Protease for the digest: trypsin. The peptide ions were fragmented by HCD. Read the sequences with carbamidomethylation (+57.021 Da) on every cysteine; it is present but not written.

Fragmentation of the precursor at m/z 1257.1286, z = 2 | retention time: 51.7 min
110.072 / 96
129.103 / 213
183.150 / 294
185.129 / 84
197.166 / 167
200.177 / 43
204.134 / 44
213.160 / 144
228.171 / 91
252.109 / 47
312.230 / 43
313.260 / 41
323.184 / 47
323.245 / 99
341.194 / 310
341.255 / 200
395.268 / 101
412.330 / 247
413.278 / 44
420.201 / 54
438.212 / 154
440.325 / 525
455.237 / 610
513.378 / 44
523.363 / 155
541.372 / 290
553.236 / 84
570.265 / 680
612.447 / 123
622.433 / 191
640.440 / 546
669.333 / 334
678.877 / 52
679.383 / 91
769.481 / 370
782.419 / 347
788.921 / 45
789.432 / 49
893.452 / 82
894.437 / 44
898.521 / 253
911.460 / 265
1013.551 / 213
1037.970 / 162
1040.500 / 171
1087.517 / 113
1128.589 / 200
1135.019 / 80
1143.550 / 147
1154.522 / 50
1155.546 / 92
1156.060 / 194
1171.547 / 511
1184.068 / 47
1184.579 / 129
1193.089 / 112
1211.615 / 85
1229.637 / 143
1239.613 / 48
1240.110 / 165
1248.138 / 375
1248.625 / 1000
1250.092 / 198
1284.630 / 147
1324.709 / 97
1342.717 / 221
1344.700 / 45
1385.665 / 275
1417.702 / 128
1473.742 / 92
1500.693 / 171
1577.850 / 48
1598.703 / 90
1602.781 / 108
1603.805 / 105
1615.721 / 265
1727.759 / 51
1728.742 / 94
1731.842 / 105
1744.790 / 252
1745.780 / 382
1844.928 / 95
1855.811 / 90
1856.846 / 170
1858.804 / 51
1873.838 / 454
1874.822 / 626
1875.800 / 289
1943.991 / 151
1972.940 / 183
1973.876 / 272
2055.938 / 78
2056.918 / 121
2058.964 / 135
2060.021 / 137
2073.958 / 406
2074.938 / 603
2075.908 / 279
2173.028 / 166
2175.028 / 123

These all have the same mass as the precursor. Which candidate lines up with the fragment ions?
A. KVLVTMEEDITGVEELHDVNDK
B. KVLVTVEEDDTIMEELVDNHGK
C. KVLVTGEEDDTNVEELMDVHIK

B.

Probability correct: 0.99
Interpreted peaks: 204.13 -> y2+; 341.19 -> y3+; 455.24 -> y4+; 570.27 -> y5+; 669.33 -> y6+; 782.42 -> y7+; 911.46 -> y8+; 1040.50 -> y9+; 1171.55 -> y10+; 1284.63 -> y11+; 1385.67 -> y12+; 1500.69 -> y13+; 1615.72 -> y14+; 1744.79 -> y15+; 1873.84 -> y16+; 2073.96 -> y18+; 1143.55 -> y20++; 1193.09 -> y21++; 228.17 -> b2+; 341.26 -> b3+; 440.33 -> b4+; 541.37 -> b5+; 640.44 -> b6+; 769.48 -> b7+; 898.52 -> b8+; 1013.55 -> b9+; 1128.59 -> b10+; 1229.64 -> b11+; 1342.72 -> b12+; 1473.74 -> b13+; 1602.78 -> b14+; 1731.84 -> b15+; 1844.93 -> b16+; 1943.99 -> b17+; 2173.03 -> b19+; 1155.55 -> b20++; 1184.07 -> b21++; 129.10 -> y1-H2O+; 323.18 -> y3-H2O+; 438.21 -> y4-NH3+; 553.24 -> y5-NH3+; 893.45 -> y8-H2O+; 894.44 -> y8-NH3+; 1154.52 -> y10-NH3+; 1598.70 -> y14-NH3+; 1727.76 -> y15-NH3+; 1855.81 -> y16-H2O+; 2055.94 -> y18-H2O+; 2056.92 -> y18-NH3+; 1135.02 -> y20-NH3++; 1184.58 -> y21-NH3++; 323.25 -> b3-H2O+; 523.36 -> b5-H2O+; 622.43 -> b6-H2O+; 1211.62 -> b11-H2O+; 1324.71 -> b12-H2O+; 200.18 -> a2+; 313.26 -> a3+; 412.33 -> a4+; 513.38 -> a5+; 612.45 -> a6+; 1248.14 -> p-H2O++; 1248.63 -> p-NH3++; 213.16 -> VL internal; 252.11 -> NH internal; 312.23 -> VLV internal; 413.28 -> VLVT internal; 110.07 -> immonium H; 1745.78 -> y15+ 13C